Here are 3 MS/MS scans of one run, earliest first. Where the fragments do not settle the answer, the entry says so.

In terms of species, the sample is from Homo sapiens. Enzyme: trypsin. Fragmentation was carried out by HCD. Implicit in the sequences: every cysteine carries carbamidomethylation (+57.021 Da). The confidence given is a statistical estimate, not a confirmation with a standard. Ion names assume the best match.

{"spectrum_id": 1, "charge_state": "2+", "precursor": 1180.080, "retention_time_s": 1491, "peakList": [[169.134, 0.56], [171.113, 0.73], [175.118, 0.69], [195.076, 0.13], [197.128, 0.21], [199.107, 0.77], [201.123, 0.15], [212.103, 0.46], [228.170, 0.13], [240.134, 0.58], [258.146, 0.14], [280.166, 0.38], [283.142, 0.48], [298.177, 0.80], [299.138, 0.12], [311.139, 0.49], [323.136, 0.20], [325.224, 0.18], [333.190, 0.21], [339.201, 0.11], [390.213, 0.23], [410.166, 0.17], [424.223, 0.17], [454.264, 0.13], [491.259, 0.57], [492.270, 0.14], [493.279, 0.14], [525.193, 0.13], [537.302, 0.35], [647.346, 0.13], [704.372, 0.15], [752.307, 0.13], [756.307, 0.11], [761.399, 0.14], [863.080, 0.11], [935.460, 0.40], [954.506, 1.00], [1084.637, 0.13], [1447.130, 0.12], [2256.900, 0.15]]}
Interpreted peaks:
y2: 333.190
y3: 390.213
y4: 491.259
y6: 647.346
y7: 704.372
y8: 761.399
y10: 935.460
b2: 199.107
b3: 298.177
b3-H2O: 280.166
b5-H2O: 537.302
a2: 171.113
int(PV-CO): 169.134
int(PV): 197.128
int(IS): 201.123
int(PN): 212.103
int(VK): 228.170
int(KE-H2O): 240.134
int(KE): 258.146
int(PVK): 325.224
int(PVKE): 454.264
Possible sequences:
1. TPVKEPNSENVDISSGGGVTGWK with an M+1 precursor | probable
Cleavages seen: 9 of 22
Protein's organism: Homo sapiens

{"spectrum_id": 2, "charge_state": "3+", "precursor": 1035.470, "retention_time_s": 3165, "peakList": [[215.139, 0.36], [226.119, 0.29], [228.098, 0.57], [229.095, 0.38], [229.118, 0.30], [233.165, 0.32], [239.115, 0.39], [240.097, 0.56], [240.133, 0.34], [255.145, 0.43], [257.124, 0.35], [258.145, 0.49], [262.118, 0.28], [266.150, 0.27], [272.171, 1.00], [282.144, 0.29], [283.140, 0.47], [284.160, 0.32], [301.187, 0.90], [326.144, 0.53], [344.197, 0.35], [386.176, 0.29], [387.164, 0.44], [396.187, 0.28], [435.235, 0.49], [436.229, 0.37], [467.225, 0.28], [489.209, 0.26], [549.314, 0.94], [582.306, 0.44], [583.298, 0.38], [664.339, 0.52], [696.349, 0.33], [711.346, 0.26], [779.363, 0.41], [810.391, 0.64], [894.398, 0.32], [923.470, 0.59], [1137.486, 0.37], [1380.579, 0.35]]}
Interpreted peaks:
y3: 436.229
y4: 549.314
y5: 664.339
y6: 779.363
y7: 894.398
y10: 1137.486
y12: 1380.579
b2: 257.124
b2-H2O: 239.115
b2-NH3: 240.097
b3-NH3: 387.164
int(PNN): 326.144
int(PNNY): 489.209
Possible sequences:
1. QQFLTINGFPNNYWGWGGEDDDIFNR with an M+1 precursor | favoured
2. QQFLTIN[+0.9840]GFPNNYWGWGGEDDDIFNR | outside chance
Deamidation and a 13C precursor both add about 1 Da.
Protein's organism: Homo sapiens

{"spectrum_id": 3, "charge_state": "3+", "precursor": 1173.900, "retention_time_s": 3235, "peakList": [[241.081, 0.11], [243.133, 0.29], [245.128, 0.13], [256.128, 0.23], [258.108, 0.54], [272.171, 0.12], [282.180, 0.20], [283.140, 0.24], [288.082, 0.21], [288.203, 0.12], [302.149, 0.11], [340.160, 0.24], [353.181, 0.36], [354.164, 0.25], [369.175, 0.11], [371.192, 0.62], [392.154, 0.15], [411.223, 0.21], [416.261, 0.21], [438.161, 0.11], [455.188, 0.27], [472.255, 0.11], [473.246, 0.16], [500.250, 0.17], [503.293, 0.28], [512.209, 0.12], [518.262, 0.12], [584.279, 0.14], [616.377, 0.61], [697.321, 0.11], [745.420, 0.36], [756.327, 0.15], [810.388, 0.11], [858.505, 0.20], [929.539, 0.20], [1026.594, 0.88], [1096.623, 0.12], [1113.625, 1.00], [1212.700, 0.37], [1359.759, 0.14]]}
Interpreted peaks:
y2: 288.203
y4: 416.261
y5: 503.293
y6: 616.377
y7: 745.420
y8: 858.505
y9: 929.539
y10: 1026.594
y11: 1113.625
y12: 1212.700
y13: 1359.759
b2: 258.108
b3: 371.192
b4: 518.262
b2-NH3: 241.081
b3-H2O: 353.181
b3-NH3: 354.164
b4-H2O: 500.250
int(EL): 243.133
int(FP): 245.128
int(SPA): 256.128
int(PAL): 282.180
int(PGQ): 283.140
int(DGD): 288.082
int(PFG): 302.149
int(GPGQ): 340.160
int(PALE): 411.223
int(PGQGD): 455.188
int(PFGPGQ): 584.279
Possible sequences:
1. QELFPFGPGQGDLELEDGDDFVSPALELSGALR with an M+1 precursor | favoured
2. QELFPFGPGQ[+0.9840]GDLELEDGDDFVSPALELSGALR | outside chance
Deamidation and a 13C precursor both add about 1 Da.
Protein's organism: Homo sapiens